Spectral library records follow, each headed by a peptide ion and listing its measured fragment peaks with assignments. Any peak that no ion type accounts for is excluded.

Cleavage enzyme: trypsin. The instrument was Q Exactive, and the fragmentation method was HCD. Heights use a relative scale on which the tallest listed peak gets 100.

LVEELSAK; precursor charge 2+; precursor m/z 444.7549
  72.081 = 35 <imm(V)>
  84.045 = 3 <imm(E-H2O)>
  84.081 = 4 <imm(K-NH3)>
  86.097 = 100 <imm(L/I)>
  102.055 = 2 <imm(E)>
  129.103 = 5 <y1-H2O+>
  130.087 = 2 <y1-NH3+>
  147.114 = 5 <y1+>
  185.166 = 87 <a2+>
  200.140 = 2 <y2-H2O+>
  201.124 = 2 <y2-NH3+>
  213.160 = 19 <b2+>
  218.151 = 6 <y2+>
  229.119 = 4 <int(VE)>
  241.083 = 1 <int(EE-H2O)>
  259.093 = 4 <int(EE)>
  305.183 = 12 <y3+>
  354.165 = 2 <int(EEL-H2O)>
  372.178 = 2 <int(EEL)>
  418.268 = 7 <y4+>
  547.312 = 5 <y5+>
  658.343 = 4 <y6-H2O+>
  676.353 = 22 <y6+>
  775.420 = 4 <y7+>
Estimated probability: 99%

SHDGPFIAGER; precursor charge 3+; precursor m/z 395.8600
  84.045 = 4 <imm(E-H2O)>
  86.097 = 100 <imm(L/I)>
  102.055 = 4 <imm(E)>
  110.072 = 7 <imm(H)>
  120.081 = 20 <imm(F)>
  158.093 = 4 <y1-NH3+>
  159.077 = 3 <int(GE-CO)>
  175.120 = 21 <y1+>
  187.072 = 4 <int(GE)>
  225.099 = 8 <b2+>
  322.116 = 3 <b3-H2O+>
  340.127 = 6 <b3+>
  344.158 = 3 <y3-NH3+>
  361.185 = 36 <y3+>
  415.194 = 5 <y4-NH3+>
  432.222 = 77 <y4+>
  494.201 = 5 <b5+>
  545.307 = 13 <y5+>
  613.274 = 11 <a6+>
  623.258 = 10 <b6-H2O+>
  641.271 = 29 <b6+>
Estimated probability: 99%